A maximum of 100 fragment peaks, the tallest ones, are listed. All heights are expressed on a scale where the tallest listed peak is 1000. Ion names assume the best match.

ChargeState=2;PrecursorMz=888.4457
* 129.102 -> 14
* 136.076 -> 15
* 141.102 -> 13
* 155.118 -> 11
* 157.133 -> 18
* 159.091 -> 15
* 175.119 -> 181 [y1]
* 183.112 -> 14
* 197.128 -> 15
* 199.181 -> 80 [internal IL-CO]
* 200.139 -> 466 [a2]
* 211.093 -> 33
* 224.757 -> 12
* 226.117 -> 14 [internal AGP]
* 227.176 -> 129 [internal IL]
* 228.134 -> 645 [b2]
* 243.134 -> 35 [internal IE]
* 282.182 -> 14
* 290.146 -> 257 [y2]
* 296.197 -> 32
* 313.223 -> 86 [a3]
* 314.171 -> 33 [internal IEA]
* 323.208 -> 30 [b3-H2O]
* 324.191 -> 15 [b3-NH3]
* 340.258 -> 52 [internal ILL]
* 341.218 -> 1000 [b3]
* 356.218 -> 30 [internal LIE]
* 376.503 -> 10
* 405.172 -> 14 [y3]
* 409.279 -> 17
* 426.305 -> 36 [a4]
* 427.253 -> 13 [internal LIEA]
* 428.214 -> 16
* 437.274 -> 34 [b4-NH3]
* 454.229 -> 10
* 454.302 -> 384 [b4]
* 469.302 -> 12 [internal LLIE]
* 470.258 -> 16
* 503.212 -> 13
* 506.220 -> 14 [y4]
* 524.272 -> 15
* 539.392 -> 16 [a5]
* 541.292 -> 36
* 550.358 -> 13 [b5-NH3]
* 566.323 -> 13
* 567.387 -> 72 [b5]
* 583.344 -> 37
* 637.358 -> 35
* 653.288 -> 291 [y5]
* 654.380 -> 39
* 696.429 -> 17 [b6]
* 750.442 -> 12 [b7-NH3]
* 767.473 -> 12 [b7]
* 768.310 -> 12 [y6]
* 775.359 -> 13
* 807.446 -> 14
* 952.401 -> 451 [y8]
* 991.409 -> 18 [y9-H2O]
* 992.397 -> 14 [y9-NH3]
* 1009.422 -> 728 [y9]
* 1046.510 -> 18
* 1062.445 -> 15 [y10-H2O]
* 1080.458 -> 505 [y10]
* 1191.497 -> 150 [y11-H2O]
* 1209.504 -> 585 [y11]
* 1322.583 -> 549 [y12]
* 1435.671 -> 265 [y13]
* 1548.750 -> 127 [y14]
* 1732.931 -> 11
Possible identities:
1. NILLIEAGPSDFTDDR - 99%
Precursor mass error: +1.7 ppm
Bond coverage: 13 of 15
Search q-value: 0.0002
Source protein: Glucose-methanol-choline oxidoreductase N-terminal domain-containing protein (BJF96_g7313, A0A2J8FBV7)
Taxon: Verticillium dahliae
Residues whose order the peaks leave open: N1-I2, P9-S10

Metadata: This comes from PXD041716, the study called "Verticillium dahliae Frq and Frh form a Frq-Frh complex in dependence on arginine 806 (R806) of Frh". Sample source (organism): Verticillium dahliae JR2. Recorded for this sample: strain: JR2; material: mycelium; medium: simulated xylem medium; time: 2 days; extract: GFP pull-down eluate. Protein cleavage by trypsin. Instrument | Q Exactive HF. Where isotope peaks gave a fragment's charge, it was converted to its singly charged m/z.